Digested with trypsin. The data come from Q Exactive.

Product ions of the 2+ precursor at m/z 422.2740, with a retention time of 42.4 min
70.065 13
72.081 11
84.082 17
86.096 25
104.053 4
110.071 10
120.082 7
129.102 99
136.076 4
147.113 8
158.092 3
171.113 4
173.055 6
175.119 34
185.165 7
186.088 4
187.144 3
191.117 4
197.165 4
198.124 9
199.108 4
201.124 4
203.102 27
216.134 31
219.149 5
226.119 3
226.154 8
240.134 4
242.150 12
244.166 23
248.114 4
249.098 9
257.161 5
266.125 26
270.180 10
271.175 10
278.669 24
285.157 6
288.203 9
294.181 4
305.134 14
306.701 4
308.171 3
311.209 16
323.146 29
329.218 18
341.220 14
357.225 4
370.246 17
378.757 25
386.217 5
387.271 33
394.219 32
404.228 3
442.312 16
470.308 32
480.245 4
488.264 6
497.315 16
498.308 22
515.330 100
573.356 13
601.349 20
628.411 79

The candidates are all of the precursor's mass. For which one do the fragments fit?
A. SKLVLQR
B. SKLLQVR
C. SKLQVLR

Select C (SKLQVLR). Matches (b and y ions) = 6 for A, 6 for B and 8 for C.

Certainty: 99%
Labelled peaks: 72.081 [immonium V] | 84.082 [immonium K-NH3] | 86.096 [immonium L/I] | 158.092 [y1-NH3] | 175.119 [y1] | 198.124 [b2-H2O] | 199.108 [b2-NH3] | 216.134 [b2] | 242.150 [int. LQ] | 271.175 [y2-NH3] | 288.203 [y2] | 311.209 [b3-H2O] | 329.218 [b3] | 341.220 [int. LQV] | 370.246 [y3-NH3] | 378.757 [y6++] | 387.271 [y3] | 498.308 [y4-NH3] | 515.330 [y4] | 628.411 [y5]